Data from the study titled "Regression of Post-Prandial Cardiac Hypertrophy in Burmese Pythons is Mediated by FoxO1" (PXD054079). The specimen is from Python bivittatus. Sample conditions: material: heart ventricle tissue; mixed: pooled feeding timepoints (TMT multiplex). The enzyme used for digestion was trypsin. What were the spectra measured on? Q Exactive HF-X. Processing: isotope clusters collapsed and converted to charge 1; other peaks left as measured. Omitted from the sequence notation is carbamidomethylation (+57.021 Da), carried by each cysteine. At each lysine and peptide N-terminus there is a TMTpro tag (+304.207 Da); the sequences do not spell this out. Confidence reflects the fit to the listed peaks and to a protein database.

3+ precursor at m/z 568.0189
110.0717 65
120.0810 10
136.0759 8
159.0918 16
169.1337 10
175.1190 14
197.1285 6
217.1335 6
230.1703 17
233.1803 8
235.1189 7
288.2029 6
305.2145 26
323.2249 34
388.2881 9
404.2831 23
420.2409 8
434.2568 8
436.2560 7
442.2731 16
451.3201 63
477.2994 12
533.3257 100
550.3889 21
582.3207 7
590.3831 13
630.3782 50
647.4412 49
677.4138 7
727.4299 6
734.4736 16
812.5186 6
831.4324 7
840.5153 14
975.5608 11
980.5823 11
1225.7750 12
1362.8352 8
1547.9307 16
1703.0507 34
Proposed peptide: VEPPIQSPVK, firm, 99%
Chemical formula: C66[13C]14H134N14[15N]4O21 | Calculated mass: 1701.0322 Da | Precursor mass error: +1.6 ppm | Share of listed intensity explained: 52% | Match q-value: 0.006 | Observed mass: 1701.035 Da | Residues the ladder does not order: none
Peak assignments:
451.32	y1+
550.39	y2+
647.44	y3+
734.47	y4+
404.28	b1+
533.33	b2+
630.38	b3+
727.43	b4+
840.52	b5+
812.52	a5+
169.13	PV-CO internal
197.13	PV internal
436.26	PPIQ internal
305.21	intact tag